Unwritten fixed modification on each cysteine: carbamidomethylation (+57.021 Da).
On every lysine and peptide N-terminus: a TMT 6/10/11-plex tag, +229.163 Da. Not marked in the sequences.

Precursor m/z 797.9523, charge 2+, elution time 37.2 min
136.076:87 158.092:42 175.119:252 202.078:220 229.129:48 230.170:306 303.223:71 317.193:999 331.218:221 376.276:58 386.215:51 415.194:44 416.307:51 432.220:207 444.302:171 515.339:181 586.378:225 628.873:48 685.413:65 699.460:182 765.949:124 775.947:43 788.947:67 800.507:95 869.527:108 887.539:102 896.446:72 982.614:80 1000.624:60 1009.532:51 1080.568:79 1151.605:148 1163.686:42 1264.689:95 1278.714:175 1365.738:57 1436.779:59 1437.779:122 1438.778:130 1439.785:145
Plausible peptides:
* TIAALTSLYN[Deamidated]AAR, very high
Chemical formula: C68[13C]4H120N17[15N]O22
Monoisotopic mass: 1593.8929 Da
Precursor error: -1.8 ppm
Cleavages seen: 11 of 12
Source protein: Tetratricopeptide repeat protein (EU348_12335, A0A411DNQ3)
Precursor neutral mass: 1593.890 Da
Residues whose order the peaks leave open: none
Fragment ions:
- immonium Y, 136.08
- y1-NH3+, 158.09
- y1+, 175.12
- y2-NH3+, 229.13
- tag ion, 230.17
- a1+, 303.22
- y3+, 317.19
- b1+, 331.22
- y4-NH3+, 415.19
- a2+, 416.31
- y4+, 432.22
- b2+, 444.30
- b3+, 515.34
- b4+, 586.38
- b5+, 699.46
- prec-H2O++, 788.95
- b6+, 800.51
- b7-H2O+, 869.53
- b7+, 887.54
- y8+, 896.45
- b8-H2O+, 982.61
- b8+, 1000.62
- y9+, 1009.53
- y10+, 1080.57
- y11+, 1151.61
- b9+, 1163.69
- y12+, 1264.69
- b10+, 1278.71

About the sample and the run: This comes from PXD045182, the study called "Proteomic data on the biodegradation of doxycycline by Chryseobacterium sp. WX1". Species: Chryseobacterium sp. P567. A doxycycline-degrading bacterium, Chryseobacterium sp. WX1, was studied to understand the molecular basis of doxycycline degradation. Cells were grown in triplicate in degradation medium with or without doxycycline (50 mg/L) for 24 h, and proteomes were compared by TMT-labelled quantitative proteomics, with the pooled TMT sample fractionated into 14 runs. Sample details: strain: WX1; material: cells; time: 24 h; medium: doxycycline degradation medium. Peptides were generated by digestion with trypsin. Precursors were fragmented using HCD; instrument: Orbitrap Exploris 480.